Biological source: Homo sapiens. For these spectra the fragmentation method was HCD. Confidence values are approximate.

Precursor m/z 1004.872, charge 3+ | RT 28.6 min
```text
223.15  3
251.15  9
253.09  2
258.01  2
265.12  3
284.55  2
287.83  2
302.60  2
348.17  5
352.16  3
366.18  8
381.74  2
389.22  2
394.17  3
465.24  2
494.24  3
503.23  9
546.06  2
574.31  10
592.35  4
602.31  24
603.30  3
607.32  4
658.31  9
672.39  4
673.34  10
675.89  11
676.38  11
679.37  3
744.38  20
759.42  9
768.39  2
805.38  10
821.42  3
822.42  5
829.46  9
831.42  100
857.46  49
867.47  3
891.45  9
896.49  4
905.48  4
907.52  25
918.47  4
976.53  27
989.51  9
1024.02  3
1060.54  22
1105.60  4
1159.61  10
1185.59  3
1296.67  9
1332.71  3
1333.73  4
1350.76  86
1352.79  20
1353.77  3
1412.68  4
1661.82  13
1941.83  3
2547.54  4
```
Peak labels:
831.42 → y15(2+)
1060.54 → y10
1661.82 → y15
676.38 → b11(2+)
1159.61 → y11
805.38 → y7
251.15 → b2
1296.67 → y12
989.51 → y9
503.23 → internal HLDH
658.31 → y6
366.18 → internal HLD
822.42 → y15-H2O(2+)
918.47 → y8
1333.73 → b11-H2O
223.15 → a2
352.16 → internal DHV
389.22 → y3
465.24 → internal LDHV
Shortlist:
  HLEIIYAINQRHLDHVAALFPGDVDR [probable]
PTMs: none
Elemental formula: C136H210N40O38
Calculated monoisotopic mass: 3011.5730 Da
Protein: Glycogen phosphorylase, brain form (PYGB, P11216)
Residues: 400-425
Organism: Homo sapiens